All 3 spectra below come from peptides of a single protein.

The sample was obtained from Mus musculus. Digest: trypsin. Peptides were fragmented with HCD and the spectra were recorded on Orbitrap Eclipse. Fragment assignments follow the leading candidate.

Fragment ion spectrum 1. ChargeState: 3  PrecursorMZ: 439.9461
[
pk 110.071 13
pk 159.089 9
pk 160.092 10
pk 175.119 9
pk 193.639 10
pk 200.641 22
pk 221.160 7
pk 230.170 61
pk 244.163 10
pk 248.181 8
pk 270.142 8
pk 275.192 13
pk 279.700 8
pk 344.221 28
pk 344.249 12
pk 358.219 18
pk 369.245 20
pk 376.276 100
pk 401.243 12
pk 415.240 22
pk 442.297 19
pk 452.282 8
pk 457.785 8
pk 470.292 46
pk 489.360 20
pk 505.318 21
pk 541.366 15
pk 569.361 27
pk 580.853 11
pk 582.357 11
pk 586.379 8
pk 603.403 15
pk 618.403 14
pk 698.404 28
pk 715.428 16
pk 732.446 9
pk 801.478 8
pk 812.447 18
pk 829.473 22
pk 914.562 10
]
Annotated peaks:
y1+ 376.28
y2+ 489.36
y3+ 603.40
y4+ 732.45
b1++ 193.64
b2++ 244.16
b4+ 715.43
b4++ 358.22
b5+ 829.47
b5++ 415.24
b2-NH3+ 470.29
b3-NH3+ 569.36
b4-NH3+ 698.40
b5-NH3+ 812.45
a5+ 801.48
intact tag 230.17
Peptide: [+229.1629]-RTVENIK[+229.1629] (almost certain, 99%)

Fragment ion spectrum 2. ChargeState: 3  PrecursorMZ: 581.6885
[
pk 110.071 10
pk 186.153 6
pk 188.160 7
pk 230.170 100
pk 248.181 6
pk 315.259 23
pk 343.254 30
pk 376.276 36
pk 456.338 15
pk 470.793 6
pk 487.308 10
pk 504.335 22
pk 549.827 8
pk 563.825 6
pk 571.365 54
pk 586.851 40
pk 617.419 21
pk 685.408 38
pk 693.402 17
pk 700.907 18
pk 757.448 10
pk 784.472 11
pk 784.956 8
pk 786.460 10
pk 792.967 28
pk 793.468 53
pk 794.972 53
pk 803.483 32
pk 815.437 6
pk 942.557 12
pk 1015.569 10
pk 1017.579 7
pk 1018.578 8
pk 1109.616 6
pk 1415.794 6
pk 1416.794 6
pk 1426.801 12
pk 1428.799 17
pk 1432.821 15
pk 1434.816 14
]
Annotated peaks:
y1+ 376.28
y2+ 504.34
y3+ 617.42
y5+ 803.48
y8++ 586.85
y10++ 700.91
b1+ 343.25
b2+ 456.34
b3+ 571.37
b4+ 685.41
b5+ 784.47
b6++ 470.79
b8++ 563.83
y2-NH3+ 487.31
y5-NH3+ 786.46
y6-NH3+ 942.56
b8-NH3+ 1109.62
a1+ 315.26
intact tag 230.17
Peptide: [+229.1629]-IIDNVRGELQK[+229.1629] (almost certain, 99%)

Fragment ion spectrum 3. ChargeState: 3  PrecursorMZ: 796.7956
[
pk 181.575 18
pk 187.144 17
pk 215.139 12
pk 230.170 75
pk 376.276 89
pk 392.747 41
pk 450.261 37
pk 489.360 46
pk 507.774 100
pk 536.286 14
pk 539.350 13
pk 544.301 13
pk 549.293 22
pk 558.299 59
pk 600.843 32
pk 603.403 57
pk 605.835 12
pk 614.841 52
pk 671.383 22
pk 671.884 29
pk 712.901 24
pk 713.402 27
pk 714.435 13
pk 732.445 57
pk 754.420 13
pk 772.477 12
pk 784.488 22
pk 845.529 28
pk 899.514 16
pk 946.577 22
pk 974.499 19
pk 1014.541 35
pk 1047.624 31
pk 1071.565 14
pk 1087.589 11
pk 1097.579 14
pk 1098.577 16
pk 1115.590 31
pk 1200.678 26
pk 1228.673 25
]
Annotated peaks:
y1+ 376.28
y2+ 489.36
y3+ 603.40
y4+ 732.45
y5+ 845.53
y6+ 946.58
y7+ 1047.62
b5+ 784.49
b5++ 392.75
b6+ 899.51
b6++ 450.26
b7+ 1014.54
b7++ 507.77
b8+ 1115.59
b8++ 558.30
b9+ 1228.67
b9++ 614.84
b10++ 671.38
y4-H2O+ 714.44
b3-NH3+ 539.35
b8-H2O+ 1097.58
b8-H2O++ 549.29
b9-H2O++ 605.84
b11-H2O++ 712.90
a8+ 1087.59
a9+ 1200.68
internal TI-CO 187.14
internal TI 215.14
intact tag 230.17
b10++ isotope 671.88
b11-H2O++ isotope 713.40
b8-H2O+ isotope 1098.58
Peptide: [+229.1629]-GRILDDDTIITTLENLK[+229.1629] (almost certain, 99%)

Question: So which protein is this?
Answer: Cytoplasmic dynein 1 heavy chain 1 (Dync1h1, Q9JHU4).